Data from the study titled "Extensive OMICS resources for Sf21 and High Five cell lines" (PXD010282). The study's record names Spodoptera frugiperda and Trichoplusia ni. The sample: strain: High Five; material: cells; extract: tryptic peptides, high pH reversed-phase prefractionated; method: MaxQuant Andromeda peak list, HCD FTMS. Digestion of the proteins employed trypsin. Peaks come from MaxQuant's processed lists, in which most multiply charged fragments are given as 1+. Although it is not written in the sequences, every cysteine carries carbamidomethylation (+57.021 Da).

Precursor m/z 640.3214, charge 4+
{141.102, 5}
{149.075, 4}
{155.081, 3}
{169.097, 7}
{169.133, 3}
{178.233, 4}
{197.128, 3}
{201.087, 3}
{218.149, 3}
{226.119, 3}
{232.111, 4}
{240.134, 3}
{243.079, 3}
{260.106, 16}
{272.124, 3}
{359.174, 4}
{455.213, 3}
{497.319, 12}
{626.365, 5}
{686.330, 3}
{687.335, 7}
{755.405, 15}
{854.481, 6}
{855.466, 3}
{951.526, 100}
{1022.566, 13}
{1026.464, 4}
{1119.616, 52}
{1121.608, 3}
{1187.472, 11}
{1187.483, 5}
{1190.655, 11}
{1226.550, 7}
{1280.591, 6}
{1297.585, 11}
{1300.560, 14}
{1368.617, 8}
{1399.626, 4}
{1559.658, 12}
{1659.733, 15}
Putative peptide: GPW[+31.9898]NKPQADAEAAAPAPVEEPKPR
Conf.: 0.70
Runners-up: n/a
Precursor neutral mass: 2557.256 Da
Assignments:
ion	m/z
int. AP-CO	141.102
b2	155.081
int. AP	169.097
int. PV-CO	169.133
int. PV	197.128
int. AE	201.087
int. PQ	226.119
int. AAP	240.134
int. AEA	272.124
int. PVEE	455.213
y4	497.319
y5	626.365
y6	755.405
y7	854.481
y8	951.526
y9	1022.566
b9	1026.464
y10	1119.616
y11	1190.655
b11	1226.550
b12	1297.585
b13	1368.617